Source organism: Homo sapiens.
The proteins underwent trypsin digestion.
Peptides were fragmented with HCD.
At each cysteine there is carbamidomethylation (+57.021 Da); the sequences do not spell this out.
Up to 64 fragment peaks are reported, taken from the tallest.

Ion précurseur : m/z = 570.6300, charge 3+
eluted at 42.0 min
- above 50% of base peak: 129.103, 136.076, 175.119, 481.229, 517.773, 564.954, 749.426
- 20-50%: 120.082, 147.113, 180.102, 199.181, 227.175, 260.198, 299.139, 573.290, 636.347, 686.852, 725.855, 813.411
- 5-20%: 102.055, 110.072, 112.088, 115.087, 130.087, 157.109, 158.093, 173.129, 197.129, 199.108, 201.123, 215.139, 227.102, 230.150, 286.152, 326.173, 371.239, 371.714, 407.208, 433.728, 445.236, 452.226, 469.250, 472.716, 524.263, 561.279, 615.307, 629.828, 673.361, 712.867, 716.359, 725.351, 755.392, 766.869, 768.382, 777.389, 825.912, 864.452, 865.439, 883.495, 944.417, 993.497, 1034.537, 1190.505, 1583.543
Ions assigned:
175.12  y1
452.23  y3
636.35  y5
749.43  y6
864.45  y7
993.50  y8
712.87  y11++
777.39  y12++
286.15  b2
561.28  b4
481.23  b7++
573.29  b9++
629.83  b10++
686.85  b11++
768.38  b12++
157.11  y1-H2O
158.09  y1-NH3
944.42  b7-NH3
472.72  b7-NH3++
564.95  p-NH3+++
102.06  imm. E
112.09  imm. R-NH3
120.08  imm. F
136.08  imm. Y
Putative peptide: REFQREDIALNYR - secure
Modified residues: none
Molecular formula: C74H116N24O23
Monoisotopic mass: 1708.8645 Da
Explained intensity: 48%
Protein: Neutrophil cytosol factor 4 (NCF4, Q15080)
Protein positions: 276-288
Precursor neutral mass: 1708.868 Da
Order not shown by the fragments: F3-Q4